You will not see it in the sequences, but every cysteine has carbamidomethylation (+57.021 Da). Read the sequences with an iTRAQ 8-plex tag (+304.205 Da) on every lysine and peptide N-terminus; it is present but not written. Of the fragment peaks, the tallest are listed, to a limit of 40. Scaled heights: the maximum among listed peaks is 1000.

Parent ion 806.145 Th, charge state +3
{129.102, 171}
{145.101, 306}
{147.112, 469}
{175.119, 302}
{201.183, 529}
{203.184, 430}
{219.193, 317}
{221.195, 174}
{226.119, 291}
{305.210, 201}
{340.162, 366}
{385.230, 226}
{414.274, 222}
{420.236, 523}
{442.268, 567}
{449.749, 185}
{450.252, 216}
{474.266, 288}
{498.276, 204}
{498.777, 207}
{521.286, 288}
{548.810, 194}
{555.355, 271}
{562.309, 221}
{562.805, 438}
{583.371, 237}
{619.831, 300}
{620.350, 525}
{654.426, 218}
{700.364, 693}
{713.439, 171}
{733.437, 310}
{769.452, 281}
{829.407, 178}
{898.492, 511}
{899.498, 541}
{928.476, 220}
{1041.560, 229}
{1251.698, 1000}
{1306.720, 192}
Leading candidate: DTVIKPLLVEPEGIER
Certainty: 99%
Runners-up: -
Modifications: only the fixed ones
Chemical formula: C95[13C]14H186N26[15N]2O32
Bonds covered: 11 of 15
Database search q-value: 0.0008
Order not shown by the fragments: P6-L7, P11-E12, G13-E15
Peaks accounted for:
| m/z | ion |
|---|---|
| 175.119 | y1 |
| 305.210 | cleaved tag |
| 420.236 | b1 |
| 474.266 | y4 |
| 521.286 | b2 |
| 583.371 | b5++ |
| 620.350 | b3 |
| 700.364 | y6 |
| 733.437 | b4 |
| 829.407 | y7 |
| 928.476 | y8 |
| 1041.560 | y9 |
| 1251.698 | y11 |

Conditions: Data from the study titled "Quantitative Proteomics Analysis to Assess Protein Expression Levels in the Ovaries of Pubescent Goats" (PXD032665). The biological material was derived from Capra hircus. Conditions of this sample: strain: Anhui white goat; material: ovary; itraq mix: prepubertal and pubertal ovaries. Proteins were proteolysed with trypsin. The instrument in this experiment was Q Exactive HF.